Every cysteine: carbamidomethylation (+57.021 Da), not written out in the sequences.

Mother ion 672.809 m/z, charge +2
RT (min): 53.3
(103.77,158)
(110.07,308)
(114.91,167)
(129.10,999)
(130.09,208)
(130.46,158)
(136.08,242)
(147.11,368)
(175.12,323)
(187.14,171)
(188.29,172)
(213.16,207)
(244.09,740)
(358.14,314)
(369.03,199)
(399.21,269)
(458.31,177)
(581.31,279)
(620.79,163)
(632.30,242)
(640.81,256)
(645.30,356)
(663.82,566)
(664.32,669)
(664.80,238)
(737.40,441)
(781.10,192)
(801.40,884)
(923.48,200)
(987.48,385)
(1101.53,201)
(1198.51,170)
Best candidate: ENNWGVM(ox)VSHR, 99%
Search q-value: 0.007
Precursor neutral mass: 1343.603 Da
Peak labels: imm. H at 110.07 | y1 at 175.12 | b2 at 244.09 | b3 at 358.14 | y3 at 399.21 | precursor-CH4SO++ at 640.81 | y5 at 645.30 | y7-CH4SO at 737.40 | y7 at 801.40 | y8-CH4SO at 923.48 | y8 at 987.48 | y9 at 1101.53

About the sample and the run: Cleavage enzyme: trypsin. MS2 spectra: HCD, acquired on Q Exactive HF.